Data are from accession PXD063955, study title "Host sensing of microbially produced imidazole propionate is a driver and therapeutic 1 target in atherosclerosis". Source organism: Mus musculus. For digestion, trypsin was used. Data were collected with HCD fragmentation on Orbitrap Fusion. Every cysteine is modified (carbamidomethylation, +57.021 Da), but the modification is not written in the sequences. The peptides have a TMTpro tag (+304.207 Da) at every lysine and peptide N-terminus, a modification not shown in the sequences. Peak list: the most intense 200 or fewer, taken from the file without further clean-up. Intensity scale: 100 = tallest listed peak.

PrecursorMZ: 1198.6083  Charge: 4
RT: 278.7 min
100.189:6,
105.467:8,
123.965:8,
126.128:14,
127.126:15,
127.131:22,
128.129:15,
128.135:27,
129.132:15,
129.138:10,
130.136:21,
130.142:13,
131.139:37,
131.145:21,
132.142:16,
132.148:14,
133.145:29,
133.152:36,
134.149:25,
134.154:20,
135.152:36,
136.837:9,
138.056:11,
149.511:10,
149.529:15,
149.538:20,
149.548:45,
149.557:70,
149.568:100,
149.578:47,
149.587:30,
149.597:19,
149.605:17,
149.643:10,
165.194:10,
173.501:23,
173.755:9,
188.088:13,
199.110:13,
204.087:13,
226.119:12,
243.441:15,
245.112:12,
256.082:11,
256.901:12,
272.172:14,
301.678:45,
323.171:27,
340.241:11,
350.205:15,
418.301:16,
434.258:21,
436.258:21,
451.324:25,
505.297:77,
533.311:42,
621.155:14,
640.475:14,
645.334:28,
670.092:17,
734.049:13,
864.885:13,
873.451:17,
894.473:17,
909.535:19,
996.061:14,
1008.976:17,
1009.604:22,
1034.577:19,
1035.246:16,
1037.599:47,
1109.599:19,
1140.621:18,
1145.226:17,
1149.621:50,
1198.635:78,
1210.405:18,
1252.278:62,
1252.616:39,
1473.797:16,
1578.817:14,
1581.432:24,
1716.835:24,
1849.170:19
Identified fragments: 645.334 [y(6)+]; 323.171 [y(6)++]; 873.451 [y(8)+]; 1008.976 [y(18)++]; 1716.835 [y(28)++]; 1252.278 [y(31)+++]; 434.258 [b(1)+]; 505.297 [b(2)+]; 909.535 [b(6)+]; 1037.599 [b(7)+]; 1009.604 [a(7)+]; 436.258 [int(PPLQ)]; 533.311 [int(PPPLQ)]; 126.128 [reporter ion]; 127.126 [reporter ion]; 127.131 [reporter ion]; 128.129 [reporter ion]; 128.135 [reporter ion]; 129.132 [reporter ion]; 129.138 [reporter ion]; 130.136 [reporter ion]; 130.142 [reporter ion]; 131.139 [reporter ion]; 131.145 [reporter ion]; 132.142 [reporter ion]; 132.148 [reporter ion]; 133.145 [reporter ion]; 133.152 [reporter ion]; 134.149 [reporter ion]; 134.154 [reporter ion]; 135.152 [reporter ion]; 1252.616 [y(31)+++ isotope]
Best hit: EAPPPLQPPQPPSPTEDEKMPPYDEETQAIIDAAQEAR
Conf.: uncertain
Could also be: none in contention
Measured neutral mass: 4790.404 Da